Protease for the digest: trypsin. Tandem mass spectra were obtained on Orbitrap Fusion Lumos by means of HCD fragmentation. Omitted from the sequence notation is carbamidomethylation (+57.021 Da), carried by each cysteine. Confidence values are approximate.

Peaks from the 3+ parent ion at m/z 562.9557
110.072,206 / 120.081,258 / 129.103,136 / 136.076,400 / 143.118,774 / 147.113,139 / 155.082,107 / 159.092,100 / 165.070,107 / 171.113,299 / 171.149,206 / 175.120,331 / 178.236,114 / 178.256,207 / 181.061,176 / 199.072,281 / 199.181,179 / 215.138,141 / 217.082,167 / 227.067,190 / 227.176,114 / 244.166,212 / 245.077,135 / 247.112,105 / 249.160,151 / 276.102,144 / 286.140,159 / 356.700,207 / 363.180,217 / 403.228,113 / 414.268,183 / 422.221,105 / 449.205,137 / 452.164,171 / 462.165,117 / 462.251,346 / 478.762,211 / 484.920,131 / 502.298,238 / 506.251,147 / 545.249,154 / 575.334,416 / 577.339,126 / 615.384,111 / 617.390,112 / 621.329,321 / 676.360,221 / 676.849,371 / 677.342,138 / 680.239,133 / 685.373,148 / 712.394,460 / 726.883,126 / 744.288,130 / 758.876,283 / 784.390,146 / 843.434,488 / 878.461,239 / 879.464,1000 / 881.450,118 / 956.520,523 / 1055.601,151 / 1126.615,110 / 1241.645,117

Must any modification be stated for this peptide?
Yes. Present: oxidation on M3.

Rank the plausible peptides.
#1 AVM[+15.9949]QDAVLMHLVGMR: near certain, 99%

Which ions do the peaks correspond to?
mz,ion
175.12,y1
363.18,y3
462.25,y4
575.33,y5
712.39,y6
356.70,y6++
843.43,y7
422.22,y7++
956.52,y8
478.76,y8++
1126.62,y10
1241.65,y11
621.33,y11++
758.88,y13++
506.25,y13+++
171.11,b2
676.36,y12-H2O++
676.85,y12-NH3++
143.12,a2
247.11,int VM[+15.9949]
276.10,int M[+15.9949]Q
286.14,int DAV
462.17,int M[+15.9949]QDA
110.07,Imm-H